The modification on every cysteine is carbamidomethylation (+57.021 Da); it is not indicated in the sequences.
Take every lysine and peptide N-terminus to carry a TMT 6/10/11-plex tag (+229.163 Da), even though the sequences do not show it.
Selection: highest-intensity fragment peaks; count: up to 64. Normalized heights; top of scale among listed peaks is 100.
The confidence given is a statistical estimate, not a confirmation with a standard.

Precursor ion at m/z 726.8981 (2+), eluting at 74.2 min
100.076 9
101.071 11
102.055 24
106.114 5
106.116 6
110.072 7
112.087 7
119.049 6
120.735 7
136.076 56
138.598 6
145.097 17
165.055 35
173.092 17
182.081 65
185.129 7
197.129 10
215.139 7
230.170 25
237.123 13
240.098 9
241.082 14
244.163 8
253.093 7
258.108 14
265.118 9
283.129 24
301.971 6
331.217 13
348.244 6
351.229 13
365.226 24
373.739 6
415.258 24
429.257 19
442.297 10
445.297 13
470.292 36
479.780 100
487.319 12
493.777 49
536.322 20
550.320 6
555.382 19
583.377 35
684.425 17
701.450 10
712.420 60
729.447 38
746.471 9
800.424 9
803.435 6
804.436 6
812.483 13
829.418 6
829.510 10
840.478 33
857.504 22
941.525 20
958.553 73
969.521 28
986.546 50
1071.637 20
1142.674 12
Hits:
1. TRLEQEIATY	99%
Calculated monoisotopic mass: 1451.7823 Da | Precursor mass error: -0.4 ppm | Explained intensity: 61% | Bond coverage: 8 of 9 | Cleavage: one end was not made by the enzyme | Residues whose order the peaks leave open: L3-E4
Annotated peaks:
182.081 y1
283.129 y2
331.217 b1
487.319 b2
729.447 b4
857.504 b5
429.257 b5²⁺
986.546 b6
493.777 b6²⁺
550.320 b7²⁺
265.118 y2-H2O
470.292 b2-NH3
583.377 b3-NH3
712.420 b4-NH3
840.478 b5-NH3
969.521 b6-NH3
701.450 a4
829.510 a5
958.553 a6
145.097 int AT-CO
173.092 int AT
185.129 int IA
240.098 int EQ-H2O
258.108 int EQ
101.071 Q immonium
102.055 E immonium
112.087 R-NH3 immonium
136.076 Y immonium
230.170 tag ion

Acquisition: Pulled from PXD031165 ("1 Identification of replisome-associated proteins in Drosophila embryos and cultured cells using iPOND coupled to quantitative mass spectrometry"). Origin (species): Drosophila melanogaster. Conditions of this sample: material: whole embryos; time: 3-5 h after egg laying (post-MZT); extract: iPOND streptavidin pull-down of EdU-labelled nascent chromatin; multiplexed conditions: EdU pulse and thymidine chase replicates. Protease: trypsin. Fragmentation used: HCD.